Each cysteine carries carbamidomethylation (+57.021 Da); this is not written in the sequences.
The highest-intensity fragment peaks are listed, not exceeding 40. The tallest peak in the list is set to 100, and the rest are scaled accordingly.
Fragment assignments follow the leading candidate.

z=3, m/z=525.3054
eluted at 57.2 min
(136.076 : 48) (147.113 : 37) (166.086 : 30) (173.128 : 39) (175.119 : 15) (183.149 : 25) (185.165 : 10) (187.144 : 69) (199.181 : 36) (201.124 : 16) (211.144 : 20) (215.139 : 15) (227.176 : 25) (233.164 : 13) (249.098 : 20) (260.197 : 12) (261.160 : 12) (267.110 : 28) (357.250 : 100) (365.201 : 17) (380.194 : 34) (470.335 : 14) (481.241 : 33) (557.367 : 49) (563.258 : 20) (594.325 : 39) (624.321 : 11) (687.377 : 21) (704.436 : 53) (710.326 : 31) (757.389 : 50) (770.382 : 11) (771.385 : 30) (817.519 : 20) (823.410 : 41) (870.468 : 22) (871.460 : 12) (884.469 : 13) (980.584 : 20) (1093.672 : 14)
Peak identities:
| m/z | ion |
|---|---|
| 147.11 | y1 +K |
| 260.20 | y2 +I |
| 357.25 | y3 +P |
| 470.34 | y4 +L |
| 557.37 | y5 +S |
| 704.44 | y6 +F |
| 817.52 | y7 +L |
| 980.58 | y8 +Y |
| 1093.67 | y9 +I |
| 215.14 | b2 +TL |
| 481.24 | b4 +EH |
| 594.33 | b5 +I |
| 757.39 | b6 +Y |
| 870.47 | b7 +L |
| 187.14 | a2 |
| 173.13 | int(SL-CO) |
| 183.15 | int(LP-CO) |
| 201.12 | int(SL) |
| 211.14 | int(LP) |
| 233.16 | int(LF-CO) |
| 249.10 | int(EH-H2O) |
| 261.16 | int(LF) |
| 267.11 | int(EH) |
| 380.19 | int(LEH) |
| 136.08 | Imm-Y |
Rank 1: TLEHIYLFSLPIK (confident, 99%)
Modified residues: none; Monoisotopic mass: 1572.8916 Da; Precursor mass error: +1.8 ppm; Matched intensity: 71%; Cleavages seen: 10 of 12; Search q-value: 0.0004; Observed mass: 1572.894 Da

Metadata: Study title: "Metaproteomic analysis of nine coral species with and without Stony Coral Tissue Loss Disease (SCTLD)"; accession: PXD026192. Sample conditions: organism: Dichocoenia stokesii; material: coral nubbin (tissue with skeleton). Proteolysis: trypsin. Data acquired on Orbitrap Fusion Lumos.